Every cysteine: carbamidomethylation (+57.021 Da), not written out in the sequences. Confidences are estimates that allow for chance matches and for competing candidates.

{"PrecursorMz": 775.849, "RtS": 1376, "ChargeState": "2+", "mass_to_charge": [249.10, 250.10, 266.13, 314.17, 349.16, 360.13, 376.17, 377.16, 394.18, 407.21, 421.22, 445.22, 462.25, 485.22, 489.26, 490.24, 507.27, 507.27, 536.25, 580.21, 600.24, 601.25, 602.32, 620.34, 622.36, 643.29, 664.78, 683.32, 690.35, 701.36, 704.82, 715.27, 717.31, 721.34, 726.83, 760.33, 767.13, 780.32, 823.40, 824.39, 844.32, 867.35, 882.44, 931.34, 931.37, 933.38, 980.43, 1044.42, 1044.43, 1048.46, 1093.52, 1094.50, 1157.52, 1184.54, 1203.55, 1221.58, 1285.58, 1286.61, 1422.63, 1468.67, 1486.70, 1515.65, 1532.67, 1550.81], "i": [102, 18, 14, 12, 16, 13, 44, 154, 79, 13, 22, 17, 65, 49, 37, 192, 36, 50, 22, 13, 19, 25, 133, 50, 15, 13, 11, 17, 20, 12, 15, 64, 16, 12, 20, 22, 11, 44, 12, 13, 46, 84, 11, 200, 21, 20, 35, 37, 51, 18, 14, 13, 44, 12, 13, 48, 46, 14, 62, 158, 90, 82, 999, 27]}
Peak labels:
* 485.22 = y3
* 600.24 = y4
* 715.27 = y5
* 844.32 = y6
* 931.34 = y7
* 1044.43 = y8
* 1157.52 = y9
* 1285.58 = y10
* 643.29 = y10^2+
* 1422.63 = y11
* 266.13 = b2
* 394.18 = b3
* 507.27 = b4
* 620.34 = b5
* 421.22 = y3-64
* 536.25 = y4-64
* 867.35 = y7-64
* 980.43 = y8-64
* 1093.52 = y9-64
* 1221.58 = y10-64
* 249.10 = b2-17
* 376.17 = b3-18
* 377.16 = b3-17
* 489.26 = b4-18
* 490.24 = b4-17
* 690.35 = b6-17
* 1048.46 = b9-18
Candidates: {"QHQLLSEDDYM(ox)R": 0.99}
PTMs: oxidation on M11
Calculated monoisotopic mass: 1549.6831 Da
Intensity explained: 43%
Cleavages seen: 9 of 11
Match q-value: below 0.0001
From protein: DNA-directed RNA polymerase subunit beta' (rpoC, Q9AAU1)

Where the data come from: The sample originates from Caulobacter vibrioides NA1000. Sample conditions: strain: NA1000; material: whole cells. Protein cleavage by trypsin. Source instrument: timsTOF Pro.